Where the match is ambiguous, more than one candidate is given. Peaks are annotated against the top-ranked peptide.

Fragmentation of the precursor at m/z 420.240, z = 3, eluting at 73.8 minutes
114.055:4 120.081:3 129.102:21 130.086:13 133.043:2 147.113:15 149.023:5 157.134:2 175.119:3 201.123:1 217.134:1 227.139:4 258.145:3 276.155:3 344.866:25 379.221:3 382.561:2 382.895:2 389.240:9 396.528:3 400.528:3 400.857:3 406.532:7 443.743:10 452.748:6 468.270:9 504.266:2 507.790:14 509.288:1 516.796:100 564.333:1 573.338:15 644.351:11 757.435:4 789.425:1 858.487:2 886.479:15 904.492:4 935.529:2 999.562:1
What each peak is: y1 +K at 147.113, y2 +E at 276.155, y3 +L at 389.240, y4 +D at 504.266, y7 +FRK at 935.529, y7^2+ at 468.270, y8^2+ +P at 516.796, y8^3+ at 344.866, y9^2+ +L at 573.338, y9^3+ at 382.561, b1 +[+42.0106]-A at 114.055, b2 +L at 227.139, y1-H2O at 129.102, y1-NH3 at 130.086, y2-H2O at 258.145, y8-H2O^2+ at 507.790, y9-H2O^2+ at 564.333, int. PFRKD at 644.351, int. PFRKDL at 757.435, imm(F) at 120.081, y9^3+ isotope at 382.895
Plausible peptides:
#1 [+42.0106]-ALPFRKDLEK (confidence 0.90)
Modified residues: acetylation on the N-terminus
Calculated monoisotopic mass: 1257.7081 Da
Share of listed intensity explained: 78%
Protein: Tropomodulin-3 (TMOD3, Q9NYL9)
Organism: Homo sapiens
Neutral mass: 1257.698 Da

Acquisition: The biological material was derived from Homo sapiens. Conditions of this sample: strain: K562; material: cytoplasmic fraction; extract: total protein; method: nanoLC-MS/MS Q Exactive Plus, data-dependent. Digestion was done with trypsin. Fragmentation mode: HCD.